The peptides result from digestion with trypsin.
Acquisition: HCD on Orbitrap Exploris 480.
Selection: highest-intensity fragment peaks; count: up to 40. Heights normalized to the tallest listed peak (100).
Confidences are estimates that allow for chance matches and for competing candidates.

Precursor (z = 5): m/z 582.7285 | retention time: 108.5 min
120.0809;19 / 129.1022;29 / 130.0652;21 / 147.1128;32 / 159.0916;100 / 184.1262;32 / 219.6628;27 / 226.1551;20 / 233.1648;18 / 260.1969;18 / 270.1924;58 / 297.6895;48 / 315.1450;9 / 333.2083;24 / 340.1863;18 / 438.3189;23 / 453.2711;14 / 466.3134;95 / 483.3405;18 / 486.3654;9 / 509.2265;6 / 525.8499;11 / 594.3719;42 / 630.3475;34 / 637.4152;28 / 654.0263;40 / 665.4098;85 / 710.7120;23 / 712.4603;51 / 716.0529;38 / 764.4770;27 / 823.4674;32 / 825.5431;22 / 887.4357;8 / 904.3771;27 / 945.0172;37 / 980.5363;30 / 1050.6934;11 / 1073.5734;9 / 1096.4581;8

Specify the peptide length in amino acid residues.
26 residues.

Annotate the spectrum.
m/z 147.1128: y1 +K
m/z 260.1969: y2 +L
m/z 486.3654: y4 +LL
m/z 712.4603: y6 +PE
m/z 825.5431: y7 +L
m/z 1050.6934: y9 +PK
m/z 525.8499: y9(2+)
m/z 823.4674: y15(2+)
m/z 945.0172: y17(2+) +GW
m/z 630.3475: y17(3+)
m/z 980.5363: y18(2+) +A
m/z 654.0263: y18(3+)
m/z 1073.5734: y19(2+) +W
m/z 716.0529: y19(3+)
m/z 270.1924: b2 +RI
m/z 184.1262: b3(2+) +P
m/z 466.3134: b4 +V
m/z 594.3719: b5 +Q
m/z 297.6895: b5(2+)
m/z 665.4098: b6 +A
m/z 333.2083: b6(2+)
m/z 764.4770: b7 +V
m/z 129.1022: y1-H2O
m/z 438.3189: a4
m/z 637.4152: a6
m/z 226.1551: PK internal
m/z 315.1450: WAG internal
m/z 340.1863: LPE internal
m/z 453.2711: LPEL internal
m/z 159.0916: imm(W)

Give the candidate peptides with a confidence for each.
{"RIPVQAVWAGWGHASENPKLPELLLK": 0.99}